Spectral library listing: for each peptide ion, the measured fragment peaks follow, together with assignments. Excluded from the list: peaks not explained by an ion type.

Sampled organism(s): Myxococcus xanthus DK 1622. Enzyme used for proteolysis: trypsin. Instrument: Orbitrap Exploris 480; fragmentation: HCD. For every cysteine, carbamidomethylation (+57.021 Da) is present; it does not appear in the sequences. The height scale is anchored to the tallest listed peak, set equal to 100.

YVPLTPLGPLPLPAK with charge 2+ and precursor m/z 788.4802
[
peak 263.139 / 9.9 (b2)
peak 268.164 / 8.3 (int(PLG))
peak 294.181 / 10.1 (int(PLT-H2O))
peak 312.192 / 60.9 (int(PLT))
peak 315.204 / 18.8 (y3)
peak 360.193 / 4.1 (b3)
peak 501.821 / 11.0 (y10++)
peak 525.339 / 11.9 (y5)
peak 543.343 / 7.7 (y11-H2O++)
peak 543.839 / 8.1 (y11-H2O++ iso1)
peak 552.345 / 18.6 (y11++)
peak 574.328 / 3.9 (b5)
peak 579.352 / 4.0 (int(PLTPLG))
peak 648.410 / 16.8 (y13-H2O++)
peak 648.909 / 17.4 (y13-H2O++ iso1)
peak 657.414 / 36.7 (y13++)
peak 735.481 / 12.6 (y7)
peak 792.498 / 16.4 (y8)
peak 905.580 / 4.3 (y9)
peak 1002.635 / 100.0 (y10)
peak 1103.679 / 25.0 (y11)
peak 1216.767 / 3.8 (y12)
peak 1313.824 / 24.1 (y13)
]
Assignment confidence: firm

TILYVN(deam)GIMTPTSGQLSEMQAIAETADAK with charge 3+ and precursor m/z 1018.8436
[
peak 260.106 / 9.6 (int(MQ))
peak 277.155 / 8.4 (int(LY))
peak 328.223 / 56.9 (b3)
peak 333.177 / 22.8 (y3)
peak 404.214 / 18.3 (y4)
peak 463.292 / 13.0 (a4)
peak 471.220 / 29.1 (int(PTSGQ))
peak 491.287 / 35.8 (b4)
peak 505.262 / 40.8 (y5)
peak 584.304 / 18.3 (int(PTSGQL))
peak 590.357 / 26.3 (b5)
peak 634.304 / 38.9 (y6)
peak 705.341 / 100.0 (y7)
peak 762.404 / 12.5 (b7)
peak 818.426 / 67.6 (y8)
peak 875.484 / 23.1 (b8)
peak 889.462 / 72.2 (y9)
peak 974.470 / 32.2 (y19++)
peak 1000.497 / 13.5 (y10-NH3)
peak 1006.525 / 16.3 (b9)
peak 1089.560 / 13.0 (b10-H2O)
peak 1107.576 / 35.7 (b10)
peak 1148.561 / 47.3 (y11)
peak 1277.604 / 29.3 (y12)
peak 1364.637 / 76.5 (y13)
peak 1477.715 / 20.3 (y14)
peak 1577.779 / 10.1 (b15)
peak 1947.928 / 10.0 (y19)
]
Assignment confidence: good